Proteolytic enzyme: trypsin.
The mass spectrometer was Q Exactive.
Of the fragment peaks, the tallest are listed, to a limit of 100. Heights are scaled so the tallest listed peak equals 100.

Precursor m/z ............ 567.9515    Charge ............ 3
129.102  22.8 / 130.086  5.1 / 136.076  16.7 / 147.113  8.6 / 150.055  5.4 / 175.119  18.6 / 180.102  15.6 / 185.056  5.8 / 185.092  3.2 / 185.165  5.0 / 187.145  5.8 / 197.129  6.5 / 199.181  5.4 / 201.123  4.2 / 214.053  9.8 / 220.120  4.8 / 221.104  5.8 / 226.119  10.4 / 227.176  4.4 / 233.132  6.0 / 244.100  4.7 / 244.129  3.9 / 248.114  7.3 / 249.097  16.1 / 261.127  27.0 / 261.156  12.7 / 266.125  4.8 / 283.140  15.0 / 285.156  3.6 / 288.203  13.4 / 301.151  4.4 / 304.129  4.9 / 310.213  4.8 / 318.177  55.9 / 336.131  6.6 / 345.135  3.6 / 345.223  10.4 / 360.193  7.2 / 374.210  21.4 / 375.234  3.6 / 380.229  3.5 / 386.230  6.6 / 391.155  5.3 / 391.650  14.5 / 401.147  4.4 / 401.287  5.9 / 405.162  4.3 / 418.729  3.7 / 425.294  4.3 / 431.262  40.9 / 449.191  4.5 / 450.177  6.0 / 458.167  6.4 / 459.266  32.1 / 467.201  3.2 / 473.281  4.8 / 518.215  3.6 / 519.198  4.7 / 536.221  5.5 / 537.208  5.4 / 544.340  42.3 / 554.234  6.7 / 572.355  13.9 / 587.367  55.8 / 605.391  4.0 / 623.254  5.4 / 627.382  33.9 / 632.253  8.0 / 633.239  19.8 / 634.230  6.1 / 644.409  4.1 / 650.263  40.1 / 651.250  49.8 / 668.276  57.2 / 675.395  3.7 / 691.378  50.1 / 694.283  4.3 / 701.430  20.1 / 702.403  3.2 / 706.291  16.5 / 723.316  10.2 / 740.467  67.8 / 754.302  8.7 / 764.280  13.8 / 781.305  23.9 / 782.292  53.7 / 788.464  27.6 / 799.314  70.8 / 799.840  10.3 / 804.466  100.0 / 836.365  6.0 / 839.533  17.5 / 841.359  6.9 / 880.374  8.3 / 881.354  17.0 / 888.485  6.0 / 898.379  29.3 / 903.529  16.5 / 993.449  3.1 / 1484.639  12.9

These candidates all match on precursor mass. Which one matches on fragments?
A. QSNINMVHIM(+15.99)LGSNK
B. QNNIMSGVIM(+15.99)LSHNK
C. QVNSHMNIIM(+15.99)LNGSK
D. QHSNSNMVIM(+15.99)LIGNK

D

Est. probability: 0.99
Matched peaks: 804.466 [y7], 799.314 [b7], 740.467 [y7-CH4SO], 668.276 [b6], 318.177 [y3], 782.292 [b7-NH3], 691.378 [y6], 651.250 [b6-NH3], 544.340 [y5], 431.262 [y4], 650.263 [b6-H2O], 627.382 [y6-CH4SO], 898.379 [b8], 261.127 [internal IM(+15.99)], 781.305 [b7-H2O], 129.102 [y1-H2O], 374.210 [internal IM(+15.99)L], 839.533 [y8-CH4SO], 881.354 [b8-NH3], 903.529 [y8], 249.097 [b2-NH3], 391.650 [b7-NH3^2+], 261.156 [y2], 147.113 [y1], 880.374 [b8-H2O], 248.114 [b2-H2O], 360.193 [internal VIM(+15.99)], 554.234 [b5], 336.131 [b3-NH3], 233.132 [internal IM(+15.99)-CO], 450.177 [b4-NH3], 536.221 [b5-H2O], 199.181 [internal LI-CO], 537.208 [b5-NH3], 391.155 [b7-H2O^2+], 130.086 [y1-NH3], 266.125 [b2], 473.281 [internal VIM(+15.99)L], 449.191 [b4-H2O], 301.151 [y3-NH3], 227.176 [internal LI], 244.129 [y2-NH3], 285.156 [internal IGN], 467.201 [b4], 993.449 [b9-H2O]